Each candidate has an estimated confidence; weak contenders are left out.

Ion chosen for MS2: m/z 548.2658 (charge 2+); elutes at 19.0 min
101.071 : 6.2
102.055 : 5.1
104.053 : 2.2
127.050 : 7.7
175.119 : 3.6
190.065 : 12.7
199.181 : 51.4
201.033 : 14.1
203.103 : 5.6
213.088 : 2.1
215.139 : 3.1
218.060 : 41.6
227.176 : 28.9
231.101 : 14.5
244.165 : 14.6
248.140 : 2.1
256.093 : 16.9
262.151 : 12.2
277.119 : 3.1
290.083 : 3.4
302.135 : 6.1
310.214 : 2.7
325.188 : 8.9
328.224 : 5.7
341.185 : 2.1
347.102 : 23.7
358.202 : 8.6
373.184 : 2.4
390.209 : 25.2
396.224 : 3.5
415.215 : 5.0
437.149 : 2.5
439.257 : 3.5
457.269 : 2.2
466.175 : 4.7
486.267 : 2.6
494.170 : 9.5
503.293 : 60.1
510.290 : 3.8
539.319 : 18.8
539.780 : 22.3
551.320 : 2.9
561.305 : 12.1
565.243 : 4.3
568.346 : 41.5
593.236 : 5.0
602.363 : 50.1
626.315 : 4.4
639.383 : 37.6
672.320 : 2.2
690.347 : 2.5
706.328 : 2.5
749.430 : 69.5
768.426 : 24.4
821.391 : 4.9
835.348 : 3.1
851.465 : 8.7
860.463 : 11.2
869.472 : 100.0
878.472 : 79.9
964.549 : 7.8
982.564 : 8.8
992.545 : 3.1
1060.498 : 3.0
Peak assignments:
101.07 imm Q
102.06 imm E
175.12 y1
190.07 a2
218.06 b2
262.15 y2
277.12 int. EF
290.08 int. C(cam)E
347.10 b3
373.18 y3-NH3
390.21 y3
437.15 int. C(cam)EF
466.18 a4
486.27 y4-NH3
494.17 b4
503.29 y4
565.24 a5
593.24 b5
602.36 y5
706.33 b6
749.43 y6
860.46 y7-H2O
878.47 y7
Putative IDs: {"GC(cam)EFVLQSR": "confident"}
Mods: carbamidomethylation on C2
Elemental formula: C46H74N14O15S
Backbone bonds with an ion: 7 of 8
From protein: Calcium-activated chloride channel regulator 1 (CLCA1, A8K7I4)
Organism: Homo sapiens
Stretches of unproven order: G1-C2

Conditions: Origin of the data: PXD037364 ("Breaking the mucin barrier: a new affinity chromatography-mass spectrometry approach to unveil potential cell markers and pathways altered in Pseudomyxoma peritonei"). Species listed for the study: Homo sapiens and Trypanosoma cruzi cruzi. For digestion, trypsin was used. For these measurements the instrument was TripleTOF 6600.